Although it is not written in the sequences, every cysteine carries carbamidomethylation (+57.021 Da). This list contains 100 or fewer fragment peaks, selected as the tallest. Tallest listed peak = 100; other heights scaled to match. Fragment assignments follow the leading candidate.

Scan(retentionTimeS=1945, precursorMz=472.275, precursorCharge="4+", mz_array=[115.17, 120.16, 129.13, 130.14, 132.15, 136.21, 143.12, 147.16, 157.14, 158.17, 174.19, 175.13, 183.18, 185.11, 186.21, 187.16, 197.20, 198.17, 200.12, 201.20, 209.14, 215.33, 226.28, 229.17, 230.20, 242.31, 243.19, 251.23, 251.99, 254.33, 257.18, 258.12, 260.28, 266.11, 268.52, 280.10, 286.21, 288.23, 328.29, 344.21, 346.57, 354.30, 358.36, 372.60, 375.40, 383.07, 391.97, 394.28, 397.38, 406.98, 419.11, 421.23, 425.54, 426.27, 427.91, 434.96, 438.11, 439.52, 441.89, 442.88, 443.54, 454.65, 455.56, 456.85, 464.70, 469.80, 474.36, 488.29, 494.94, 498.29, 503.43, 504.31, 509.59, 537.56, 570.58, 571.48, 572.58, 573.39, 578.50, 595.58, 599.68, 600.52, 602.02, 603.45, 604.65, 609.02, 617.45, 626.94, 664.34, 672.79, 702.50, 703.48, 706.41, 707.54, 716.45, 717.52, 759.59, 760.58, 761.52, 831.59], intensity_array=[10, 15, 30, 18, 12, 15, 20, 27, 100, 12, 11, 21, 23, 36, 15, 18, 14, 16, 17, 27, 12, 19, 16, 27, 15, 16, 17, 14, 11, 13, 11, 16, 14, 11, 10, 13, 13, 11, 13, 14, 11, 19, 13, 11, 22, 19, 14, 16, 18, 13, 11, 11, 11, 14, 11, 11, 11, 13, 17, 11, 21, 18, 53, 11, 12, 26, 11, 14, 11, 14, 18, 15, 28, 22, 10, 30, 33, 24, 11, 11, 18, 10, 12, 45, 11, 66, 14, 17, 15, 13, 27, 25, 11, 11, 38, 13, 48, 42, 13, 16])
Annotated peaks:
y1	147.16
y2	260.28
y4	474.36
y10^2	537.56
y11^2	602.02
b2	201.20
b5	571.48
ID: TVLEQLELSVKDGTILK (confidence 99%)
PTMs: none; Formula: C84H148N20O28; Monoisotopic mass: 1885.0772 Da; Matched intensity: 8%; From protein: Histone acetyltransferase KAT6A (KAT6A, Q92794); Protein's organism: Homo sapiens; Residues the ladder does not order: T1-V2, L3-Q5, L8-G13, T14-I15

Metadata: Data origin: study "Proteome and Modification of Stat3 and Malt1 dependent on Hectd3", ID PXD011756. Material from Homo sapiens was analysed. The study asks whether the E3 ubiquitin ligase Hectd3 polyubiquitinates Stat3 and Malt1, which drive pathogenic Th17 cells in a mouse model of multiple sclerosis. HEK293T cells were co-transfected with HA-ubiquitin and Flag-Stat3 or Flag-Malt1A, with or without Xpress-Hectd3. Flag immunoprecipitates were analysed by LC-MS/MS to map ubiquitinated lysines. The sample: strain: HEK293T; material: cells; treatment: Xpress-Hectd3 co-transfection; bait: Flag-Stat3 with HA-ubiquitin; extract: anti-Flag immunoprecipitation. The digestion used trypsin. Run on LTQ FT, fragmented with HCD. Fragments were measured at unit resolution, so match them within 0.5 m/z.